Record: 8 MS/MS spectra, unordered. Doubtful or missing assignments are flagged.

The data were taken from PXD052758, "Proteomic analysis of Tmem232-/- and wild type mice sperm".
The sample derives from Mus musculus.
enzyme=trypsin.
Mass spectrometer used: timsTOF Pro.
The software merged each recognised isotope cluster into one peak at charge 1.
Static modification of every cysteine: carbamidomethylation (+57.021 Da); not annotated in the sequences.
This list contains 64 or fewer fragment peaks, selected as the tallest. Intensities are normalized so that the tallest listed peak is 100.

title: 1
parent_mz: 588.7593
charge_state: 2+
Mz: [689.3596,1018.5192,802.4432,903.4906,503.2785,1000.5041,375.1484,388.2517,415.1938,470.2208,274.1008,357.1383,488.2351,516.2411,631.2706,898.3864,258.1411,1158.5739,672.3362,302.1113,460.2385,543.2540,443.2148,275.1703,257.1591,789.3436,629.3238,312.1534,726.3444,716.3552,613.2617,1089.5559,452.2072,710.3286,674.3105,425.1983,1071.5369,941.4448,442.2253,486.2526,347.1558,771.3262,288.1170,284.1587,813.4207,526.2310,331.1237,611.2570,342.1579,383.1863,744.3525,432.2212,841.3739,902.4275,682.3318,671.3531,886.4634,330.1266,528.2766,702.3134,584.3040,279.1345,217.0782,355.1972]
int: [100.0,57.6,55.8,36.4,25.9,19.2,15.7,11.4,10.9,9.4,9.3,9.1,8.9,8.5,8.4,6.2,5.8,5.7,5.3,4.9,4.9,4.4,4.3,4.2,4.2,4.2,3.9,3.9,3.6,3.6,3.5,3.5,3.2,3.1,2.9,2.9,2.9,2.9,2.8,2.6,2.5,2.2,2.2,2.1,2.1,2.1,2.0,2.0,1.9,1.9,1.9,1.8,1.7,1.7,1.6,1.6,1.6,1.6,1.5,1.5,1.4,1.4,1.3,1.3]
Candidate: VDAMHGVMGPY
Est. probability: 0.40
Other contenders: something unlisted - 0.60
Peak labels:
| m/z | ion |
|---|---|
| 279.1345 | y(2) |
| 611.2570 | b(6) |
| 710.3286 | b(7) |
| 841.3739 | b(8) |
| 898.3864 | b(9) |
| 258.1411 | a(3) |
| 682.3318 | a(7) |

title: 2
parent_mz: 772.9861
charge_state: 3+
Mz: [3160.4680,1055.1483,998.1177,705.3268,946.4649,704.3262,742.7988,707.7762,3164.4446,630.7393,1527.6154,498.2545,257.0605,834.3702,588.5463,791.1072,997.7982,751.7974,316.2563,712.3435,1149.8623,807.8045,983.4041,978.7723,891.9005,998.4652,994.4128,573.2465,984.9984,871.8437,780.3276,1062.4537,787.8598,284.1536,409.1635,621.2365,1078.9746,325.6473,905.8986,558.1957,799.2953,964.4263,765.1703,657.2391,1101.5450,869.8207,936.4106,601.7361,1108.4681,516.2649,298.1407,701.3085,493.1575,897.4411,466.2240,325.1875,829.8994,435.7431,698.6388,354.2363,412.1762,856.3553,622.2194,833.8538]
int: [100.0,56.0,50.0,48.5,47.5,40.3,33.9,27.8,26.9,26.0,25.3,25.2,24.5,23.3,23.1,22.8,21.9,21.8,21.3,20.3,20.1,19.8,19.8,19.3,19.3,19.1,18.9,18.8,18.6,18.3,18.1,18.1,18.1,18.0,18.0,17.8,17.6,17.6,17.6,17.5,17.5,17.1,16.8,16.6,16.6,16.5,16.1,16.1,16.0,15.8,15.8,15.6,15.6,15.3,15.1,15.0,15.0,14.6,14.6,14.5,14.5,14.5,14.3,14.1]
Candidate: unidentified

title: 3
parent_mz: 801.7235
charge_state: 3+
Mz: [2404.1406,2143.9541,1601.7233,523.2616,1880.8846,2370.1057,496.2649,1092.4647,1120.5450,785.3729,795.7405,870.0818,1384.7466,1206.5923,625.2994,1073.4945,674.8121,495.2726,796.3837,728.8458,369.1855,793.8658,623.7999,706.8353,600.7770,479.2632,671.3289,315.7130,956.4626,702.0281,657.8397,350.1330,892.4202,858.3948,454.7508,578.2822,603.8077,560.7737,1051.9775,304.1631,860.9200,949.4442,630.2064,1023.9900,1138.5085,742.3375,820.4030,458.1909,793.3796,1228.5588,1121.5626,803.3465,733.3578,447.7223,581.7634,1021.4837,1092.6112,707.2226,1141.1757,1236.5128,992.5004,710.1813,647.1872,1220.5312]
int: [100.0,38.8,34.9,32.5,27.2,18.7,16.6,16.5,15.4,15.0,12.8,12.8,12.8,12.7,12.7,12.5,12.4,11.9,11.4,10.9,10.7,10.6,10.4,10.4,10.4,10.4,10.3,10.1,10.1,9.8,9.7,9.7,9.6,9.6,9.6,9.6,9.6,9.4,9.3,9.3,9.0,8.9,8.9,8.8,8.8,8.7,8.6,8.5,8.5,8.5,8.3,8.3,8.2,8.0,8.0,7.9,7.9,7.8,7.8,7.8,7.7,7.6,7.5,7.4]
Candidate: SGIQHPGSAGVYETTQHFMDIK
Est. probability: 0.90
Matched intensity: 22%
Backbone bonds with an ion: 9 of 21
Species: Mus musculus
Termini: one end was not made by the enzyme
Peak labels:
| m/z | ion |
|---|---|
| 1120.5450 | y(9) |
| 560.7737 | y(9)++ |
| 625.2994 | y(10)++ |
| 706.8353 | y(11)++ |
| 820.4030 | y(14)++ |
| 1880.8846 | y(17) |
| 1073.4945 | y(19)++ |
| 523.2616 | b(5) |
| 892.4202 | b(10) |
| 949.4442 | b(18)++ |
| 2143.9541 | b(20) |

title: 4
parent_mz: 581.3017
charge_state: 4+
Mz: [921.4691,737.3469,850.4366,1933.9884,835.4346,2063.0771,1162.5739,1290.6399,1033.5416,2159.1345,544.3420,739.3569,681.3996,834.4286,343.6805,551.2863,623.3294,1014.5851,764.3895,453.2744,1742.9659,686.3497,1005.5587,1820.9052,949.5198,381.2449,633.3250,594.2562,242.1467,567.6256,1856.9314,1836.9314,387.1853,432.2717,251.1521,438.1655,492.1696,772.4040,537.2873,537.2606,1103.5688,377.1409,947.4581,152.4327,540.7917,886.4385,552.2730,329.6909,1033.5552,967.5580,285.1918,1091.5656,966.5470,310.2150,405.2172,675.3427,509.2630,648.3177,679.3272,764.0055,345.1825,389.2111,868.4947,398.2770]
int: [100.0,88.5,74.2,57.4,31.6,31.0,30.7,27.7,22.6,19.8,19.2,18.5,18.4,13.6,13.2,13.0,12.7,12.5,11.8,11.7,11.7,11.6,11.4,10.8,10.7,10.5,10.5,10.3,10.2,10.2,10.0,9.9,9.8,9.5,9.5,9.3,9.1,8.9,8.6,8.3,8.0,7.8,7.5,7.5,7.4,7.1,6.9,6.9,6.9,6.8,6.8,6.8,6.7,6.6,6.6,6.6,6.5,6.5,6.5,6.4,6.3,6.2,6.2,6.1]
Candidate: YPKPHPELAYCVWHIQVGK
Est. probability: 0.90
Matched intensity: 28%
Backbone bonds with an ion: 8 of 18
Species: Mus musculus
Termini: one end was not made by the enzyme
Peak labels:
| m/z | ion |
|---|---|
| 544.3420 | y(5) |
| 681.3996 | y(6) |
| 966.5470 | y(8) |
| 850.4366 | y(14)++ |
| 1836.9314 | y(15) |
| 1933.9884 | y(16) |
| 2159.1345 | y(18) |
| 389.2111 | b(3) |
| 623.3294 | b(5) |
| 1033.5416 | b(9) |
| 345.1825 | b(9)+++ |
| 285.1918 | y(3)-H2O |
| 949.5198 | y(8)-NH3 |
| 967.5580 | y(8) M+1 |

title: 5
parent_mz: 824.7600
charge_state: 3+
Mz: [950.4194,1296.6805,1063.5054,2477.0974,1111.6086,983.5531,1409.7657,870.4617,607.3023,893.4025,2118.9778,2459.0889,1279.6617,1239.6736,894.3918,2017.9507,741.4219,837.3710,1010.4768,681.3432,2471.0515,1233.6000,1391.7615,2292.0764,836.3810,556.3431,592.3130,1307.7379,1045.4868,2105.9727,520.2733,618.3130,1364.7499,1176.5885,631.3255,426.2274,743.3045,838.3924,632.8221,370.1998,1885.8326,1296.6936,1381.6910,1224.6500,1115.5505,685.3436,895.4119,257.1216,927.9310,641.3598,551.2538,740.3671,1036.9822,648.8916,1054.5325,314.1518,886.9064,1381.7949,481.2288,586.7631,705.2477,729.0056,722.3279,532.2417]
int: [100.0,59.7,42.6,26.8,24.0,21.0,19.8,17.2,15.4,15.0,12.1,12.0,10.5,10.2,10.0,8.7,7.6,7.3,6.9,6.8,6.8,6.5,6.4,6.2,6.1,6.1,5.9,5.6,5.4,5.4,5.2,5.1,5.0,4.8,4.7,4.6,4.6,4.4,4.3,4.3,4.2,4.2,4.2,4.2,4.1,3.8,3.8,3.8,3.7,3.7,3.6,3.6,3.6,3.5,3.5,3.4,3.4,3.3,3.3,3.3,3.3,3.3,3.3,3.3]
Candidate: KISNINAEIQQGLLGGNN[Deamidated]SPEFK
Est. probability: 0.90
Other contenders: KISNINAEIQQGLLGGN[Deamidated]NSPEFK - 0.05
The doubt is over which residue is modified.
Matched intensity: 55%
Backbone bonds with an ion: 14 of 22
Species: Mus musculus
Peak labels (top candidate):
| m/z | ion |
|---|---|
| 520.2733 | y(4) |
| 607.3023 | y(5) |
| 722.3279 | y(6) |
| 836.3810 | y(7) |
| 893.4025 | y(8) |
| 950.4194 | y(9) |
| 1063.5054 | y(10) |
| 1176.5885 | y(11) |
| 1233.6000 | y(12) |
| 681.3432 | y(13)++ |
| 556.3431 | b(5) |
| 741.4219 | b(7) |
| 870.4617 | b(8) |
| 983.5531 | b(9) |
| 1111.6086 | b(10) |
| 1239.6736 | b(11) |
| 1296.6936 | b(12) |
| 1409.7657 | b(13) |
| 1045.4868 | y(10)-H2O |
| 426.2274 | b(4)-NH3 |
| 1279.6617 | b(12)-NH3 |
| 1391.7615 | b(13)-H2O |
| 257.1216 | internal QQ |

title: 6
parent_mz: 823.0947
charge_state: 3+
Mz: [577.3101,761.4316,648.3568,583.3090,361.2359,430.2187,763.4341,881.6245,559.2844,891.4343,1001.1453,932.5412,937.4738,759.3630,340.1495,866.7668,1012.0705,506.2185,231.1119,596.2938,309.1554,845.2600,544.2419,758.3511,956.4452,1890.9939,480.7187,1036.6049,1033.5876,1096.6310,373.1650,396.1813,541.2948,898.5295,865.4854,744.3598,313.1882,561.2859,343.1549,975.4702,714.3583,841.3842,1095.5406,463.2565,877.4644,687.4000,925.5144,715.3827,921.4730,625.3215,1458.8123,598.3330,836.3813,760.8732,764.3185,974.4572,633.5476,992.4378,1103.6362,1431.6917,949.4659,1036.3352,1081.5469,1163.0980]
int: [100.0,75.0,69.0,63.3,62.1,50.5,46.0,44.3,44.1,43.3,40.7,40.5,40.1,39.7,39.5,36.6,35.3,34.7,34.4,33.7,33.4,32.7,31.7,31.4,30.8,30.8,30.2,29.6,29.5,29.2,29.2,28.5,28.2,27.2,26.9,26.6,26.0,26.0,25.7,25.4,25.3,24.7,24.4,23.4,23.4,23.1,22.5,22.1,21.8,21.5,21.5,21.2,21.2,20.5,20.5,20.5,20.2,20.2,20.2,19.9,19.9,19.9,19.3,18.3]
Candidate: LSQTFPNADFAEITK[Carbamyl]LATDLTK
Est. probability: 0.40
Other contenders: something unlisted - 0.60
Peak labels:
| m/z | ion |
|---|---|
| 648.3568 | y(6) |
| 932.5412 | y(8) |
| 1033.5876 | y(9) |
| 974.4572 | b(9) |
| 559.2844 | b(5)-H2O |
| 956.4452 | b(9)-H2O |
| 937.4738 | b(17)-NH3++ |

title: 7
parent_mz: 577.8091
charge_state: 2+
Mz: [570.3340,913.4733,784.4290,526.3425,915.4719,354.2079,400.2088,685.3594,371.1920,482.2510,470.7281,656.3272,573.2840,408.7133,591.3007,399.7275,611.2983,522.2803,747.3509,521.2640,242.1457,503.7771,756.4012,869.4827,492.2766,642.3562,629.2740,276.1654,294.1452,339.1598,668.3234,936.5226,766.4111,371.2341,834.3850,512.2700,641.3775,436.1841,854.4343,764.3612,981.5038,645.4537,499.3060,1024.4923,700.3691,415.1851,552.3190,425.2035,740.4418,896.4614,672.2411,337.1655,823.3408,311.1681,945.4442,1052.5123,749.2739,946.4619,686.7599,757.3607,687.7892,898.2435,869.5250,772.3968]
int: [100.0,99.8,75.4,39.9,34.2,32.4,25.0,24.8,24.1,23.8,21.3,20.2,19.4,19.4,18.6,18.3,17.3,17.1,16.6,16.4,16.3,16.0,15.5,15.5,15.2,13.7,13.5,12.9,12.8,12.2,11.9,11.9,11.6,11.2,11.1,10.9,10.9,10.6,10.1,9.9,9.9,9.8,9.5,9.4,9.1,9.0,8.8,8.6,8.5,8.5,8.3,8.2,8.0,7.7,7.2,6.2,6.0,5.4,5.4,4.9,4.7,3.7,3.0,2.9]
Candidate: IQEPADKPTR
Est. probability: 0.45
Other contenders: something unlisted - 0.55
Peak labels:
| m/z | ion |
|---|---|
| 276.1654 | y(2) |
| 784.4290 | y(7) |
| 913.4733 | y(8) |
| 521.2640 | y(9)++ |
| 242.1457 | b(2) |
| 371.1920 | b(3) |
| 766.4111 | y(7)-H2O |
| 1024.4923 | y(9)-NH3 |
| 512.2700 | y(9)-H2O++ |

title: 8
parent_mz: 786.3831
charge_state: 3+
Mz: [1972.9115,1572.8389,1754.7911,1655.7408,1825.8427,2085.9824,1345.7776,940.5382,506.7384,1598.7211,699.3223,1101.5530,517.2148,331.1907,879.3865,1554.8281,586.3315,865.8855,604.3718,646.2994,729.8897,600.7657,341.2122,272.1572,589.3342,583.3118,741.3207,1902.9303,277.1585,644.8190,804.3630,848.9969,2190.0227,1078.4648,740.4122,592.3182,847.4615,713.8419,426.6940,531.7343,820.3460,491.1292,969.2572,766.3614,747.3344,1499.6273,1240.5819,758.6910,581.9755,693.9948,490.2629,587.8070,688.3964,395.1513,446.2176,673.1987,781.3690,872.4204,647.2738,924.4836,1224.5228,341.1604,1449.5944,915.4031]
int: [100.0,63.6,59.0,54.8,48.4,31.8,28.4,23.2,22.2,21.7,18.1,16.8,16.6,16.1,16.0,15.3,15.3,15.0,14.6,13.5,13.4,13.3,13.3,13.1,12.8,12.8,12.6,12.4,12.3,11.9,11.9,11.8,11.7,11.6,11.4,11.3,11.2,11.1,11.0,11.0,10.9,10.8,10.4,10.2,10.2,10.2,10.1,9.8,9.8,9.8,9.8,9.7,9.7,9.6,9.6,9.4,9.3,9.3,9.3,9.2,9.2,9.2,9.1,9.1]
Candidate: unassigned